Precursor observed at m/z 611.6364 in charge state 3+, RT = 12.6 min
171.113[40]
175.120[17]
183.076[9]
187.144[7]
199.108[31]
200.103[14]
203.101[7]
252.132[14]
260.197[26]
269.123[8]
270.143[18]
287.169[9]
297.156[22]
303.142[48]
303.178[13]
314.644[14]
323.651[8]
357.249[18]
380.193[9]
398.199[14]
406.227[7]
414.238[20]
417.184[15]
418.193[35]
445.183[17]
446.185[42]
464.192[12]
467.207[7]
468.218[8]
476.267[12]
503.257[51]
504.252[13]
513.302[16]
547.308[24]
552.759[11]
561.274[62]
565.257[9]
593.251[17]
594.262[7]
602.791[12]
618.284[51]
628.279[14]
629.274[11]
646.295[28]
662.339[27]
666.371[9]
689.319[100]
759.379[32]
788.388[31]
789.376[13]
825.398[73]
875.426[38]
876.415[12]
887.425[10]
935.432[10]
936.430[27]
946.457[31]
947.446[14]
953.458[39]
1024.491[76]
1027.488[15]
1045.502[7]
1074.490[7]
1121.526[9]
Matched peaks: 175.12 is y1 +R, 303.18 is y2 +Q, 503.26 is y4 +AE, 252.13 is y4^2, 618.28 is y5 +D, 689.32 is y6 +A, 788.39 is y7 +V, 875.43 is y8 +S, 946.46 is y9 +A, 417.18 is b3 +KQC[+57.0215], 646.30 is b5 +QT, 323.65 is b5^2, 759.38 is b6 +L, 380.19 is b6^2, 887.43 is b7 +Q, 1045.50 is b9 +AS, 628.28 is b5-18, 629.27 is b5-17, 314.64 is b5-18^2, 1027.49 is b9-18
Best candidate: KQC[+57.0215]QTLQASVADAEQR
Chance of being right: 0.99
Mods: carbamidomethylation on C3; Chemical formula: C73H125N25O28S; Calculated mass: 1831.8847 Da; Precursor error: +1.5 ppm; Backbone bonds with an ion: 11 of 15; Protein: Keratin 4 (KRT4, M3Y5M4); Order not fixed by the main ion series: K1-C3, Q4-T5, A13-E14
Another precursor seems to contribute: TPAQYDASELK (2+), giving 199.11 is b2, 260.20 is y2, 270.14 is b3, 398.20 is b4, 476.27 is y4, 547.31 is y5, 662.34 is y6, 825.40 is y7, 953.46 is y8, 1024.49 is y9

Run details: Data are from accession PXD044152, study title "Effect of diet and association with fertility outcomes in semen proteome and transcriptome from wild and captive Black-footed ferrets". Organism of origin: Mustela nigripes. Sample details: material: semen (pooled by diet group); method: C18 nanoLC 60 min, Orbitrap Exploris 480, data-dependent acquisition. Protease for the digest: trypsin.